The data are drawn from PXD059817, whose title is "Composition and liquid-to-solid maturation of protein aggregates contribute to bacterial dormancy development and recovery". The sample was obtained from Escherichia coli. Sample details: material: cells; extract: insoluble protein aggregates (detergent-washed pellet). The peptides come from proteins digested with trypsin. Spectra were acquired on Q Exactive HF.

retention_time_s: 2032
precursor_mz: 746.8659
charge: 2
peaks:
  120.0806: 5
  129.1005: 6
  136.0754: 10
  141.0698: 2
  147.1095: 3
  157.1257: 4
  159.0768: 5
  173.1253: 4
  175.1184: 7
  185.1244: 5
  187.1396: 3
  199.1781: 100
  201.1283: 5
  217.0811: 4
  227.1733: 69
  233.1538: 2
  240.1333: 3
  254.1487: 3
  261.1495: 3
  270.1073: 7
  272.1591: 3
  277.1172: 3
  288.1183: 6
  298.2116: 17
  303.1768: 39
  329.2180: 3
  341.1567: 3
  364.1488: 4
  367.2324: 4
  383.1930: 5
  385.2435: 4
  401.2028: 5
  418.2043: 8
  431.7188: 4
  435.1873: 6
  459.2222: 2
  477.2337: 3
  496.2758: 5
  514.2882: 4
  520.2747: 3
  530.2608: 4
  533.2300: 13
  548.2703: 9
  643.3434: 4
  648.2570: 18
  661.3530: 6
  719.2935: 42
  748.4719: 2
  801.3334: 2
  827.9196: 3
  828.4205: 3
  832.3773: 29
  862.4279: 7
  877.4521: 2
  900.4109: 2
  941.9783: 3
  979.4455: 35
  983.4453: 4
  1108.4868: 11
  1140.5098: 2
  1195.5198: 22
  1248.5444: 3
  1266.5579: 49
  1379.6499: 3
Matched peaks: 120.0806 Imm-F, 159.0768 int(AS), 175.1184 y1, 199.1781 a2, 217.0811 int(SE), 227.1733 b2, 254.1487 int(IAS-H2O), 270.1073 int(ASE-H2O), 272.1591 int(IAS), 277.1172 int(EF), 288.1183 int(ASE), 298.2116 b3, 303.1768 y2, 364.1488 int(SEF), 367.2324 b4-H2O, 385.2435 b4, 401.2028 int(IASE), 418.2043 y3, 435.1873 int(ASEF), 477.2337 int(SEFL), 496.2758 b5-H2O, 514.2882 b5, 533.2300 y4, 643.3434 b6-H2O, 648.2570 y5, 661.3530 b6, 719.2935 y6, 832.3773 y7, 979.4455 y8, 1108.4868 y9, 1195.5198 y10, 1248.5444 y11-H2O, 1266.5579 y11, 1379.6499 y12
Top hit: IIASEFLADDDQR
Assignment confidence: 99%
PTMs: none; Calculated mass: 1491.7205 Da; Matched intensity: 83%; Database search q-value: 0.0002; Protein match: Aldose 1-epimerase (galM, P0A9C3); Location: 227-239; Protein's organism: Escherichia coli; Observed mass: 1491.717 Da; Residues the ladder does not order: none